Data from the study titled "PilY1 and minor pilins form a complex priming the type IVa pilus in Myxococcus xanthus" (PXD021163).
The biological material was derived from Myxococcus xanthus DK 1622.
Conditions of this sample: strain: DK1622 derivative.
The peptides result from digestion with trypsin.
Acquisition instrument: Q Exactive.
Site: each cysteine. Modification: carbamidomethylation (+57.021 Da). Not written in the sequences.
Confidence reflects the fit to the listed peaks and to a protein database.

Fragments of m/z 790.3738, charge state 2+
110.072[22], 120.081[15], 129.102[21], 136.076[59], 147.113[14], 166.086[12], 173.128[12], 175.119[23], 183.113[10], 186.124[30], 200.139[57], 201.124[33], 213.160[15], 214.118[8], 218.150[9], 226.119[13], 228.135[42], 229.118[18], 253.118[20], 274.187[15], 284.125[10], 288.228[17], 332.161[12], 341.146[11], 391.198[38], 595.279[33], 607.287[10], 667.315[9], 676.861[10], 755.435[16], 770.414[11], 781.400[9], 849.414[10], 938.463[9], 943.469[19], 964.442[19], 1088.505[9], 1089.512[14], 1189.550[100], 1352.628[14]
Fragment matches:
* 175.119 = y1
* 607.287 = y5
* 849.414 = y7
* 964.442 = y8
* 1189.550 = y10
* 595.279 = y10^2
* 1352.628 = y11
* 228.135 = b2
* 391.198 = b3
* 200.139 = a2
* 201.124 = int. DL-CO
* 226.119 = int. PQ
* 229.118 = int. DL
* 341.146 = int. PQD
* 136.076 = Y immonium
Proposed peptide: NLYPQDLEMTAER
Assignment confidence: 0.99
PTMs: none | Elemental formula: C67H106N18O24S | Backbone bonds with an ion: 6 of 12 | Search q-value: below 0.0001 | Protein: Non-ribosomal peptide synthase (MXAN_4532, Q1D3S3) | Position in protein: 478-490 | Organism: Myxococcus xanthus | Order taken from the database: N1-L2, P4-Q5, L7-E8, M9-E12